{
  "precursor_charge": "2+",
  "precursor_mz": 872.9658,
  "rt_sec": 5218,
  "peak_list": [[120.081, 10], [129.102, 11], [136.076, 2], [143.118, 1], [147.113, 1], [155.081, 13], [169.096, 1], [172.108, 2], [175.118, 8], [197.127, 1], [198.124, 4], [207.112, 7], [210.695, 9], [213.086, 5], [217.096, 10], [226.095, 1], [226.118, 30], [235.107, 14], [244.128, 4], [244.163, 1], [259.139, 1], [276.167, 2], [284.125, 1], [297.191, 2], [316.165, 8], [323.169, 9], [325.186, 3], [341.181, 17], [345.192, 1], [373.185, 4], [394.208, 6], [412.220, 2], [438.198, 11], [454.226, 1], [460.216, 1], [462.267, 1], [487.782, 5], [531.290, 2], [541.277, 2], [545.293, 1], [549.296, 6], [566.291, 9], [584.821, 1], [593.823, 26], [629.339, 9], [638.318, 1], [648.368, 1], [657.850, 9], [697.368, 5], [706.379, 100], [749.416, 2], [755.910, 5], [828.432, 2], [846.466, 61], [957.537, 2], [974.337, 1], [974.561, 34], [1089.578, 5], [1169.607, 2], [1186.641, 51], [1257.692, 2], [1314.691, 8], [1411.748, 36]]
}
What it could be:
#1 FSVPGAPDKPTVSSVTR, 99%
Elemental formula: C77H125N21O25
Precursor mass error: +0.9 ppm
Observed mass: 1743.917 Da
Specificity: one end was not made by the enzyme
Residues the ladder does not order: F1-S2, S14-V15
Identified fragments: y14^2+ (706.379); y8 (846.466); y11 (1186.641); y14 (1411.748); y9 (974.561); int(PGA) (226.118); y11^2+ (593.823); int(PDK) (341.181); b2 (235.107); int(PG) (155.081); int(PGAPD) (438.198); imm F (120.081); b2-H2O (217.096); int(PGAP) (323.169); int(PGAPDK) (566.291); y13^2+ (657.850); y12^2+ (629.339); y13 (1314.691); b3-H2O (316.165); y1 (175.118); a2 (207.112); y5 (549.296); y10 (1089.578); y14-H2O^2+ (697.368); y15^2+ (755.910); int(PD) (213.086); y9^2+ (487.782); int(DK) (244.128); int(VPGA) (325.186); y7 (749.416); y2 (276.167); y12 (1257.692); y5-H2O (531.290); y11-NH3 (1169.607); b6-H2O (541.277); y9-NH3 (957.537); int(APDK) (412.220); y11-H2O^2+ (584.821); b7-H2O (638.318); y6 (648.368); int(AP) (169.096); y4 (462.267); int(APD) (284.125); y2-NH3 (259.139); int(VP) (197.127); y10^2+ (545.293)

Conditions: Sample details: organism: human gut metagenome; material: feces; clinical group: idiopathic REM sleep behaviour disorder. Proteins were subjected to digestion with trypsin. MS instrument: Q Exactive HF.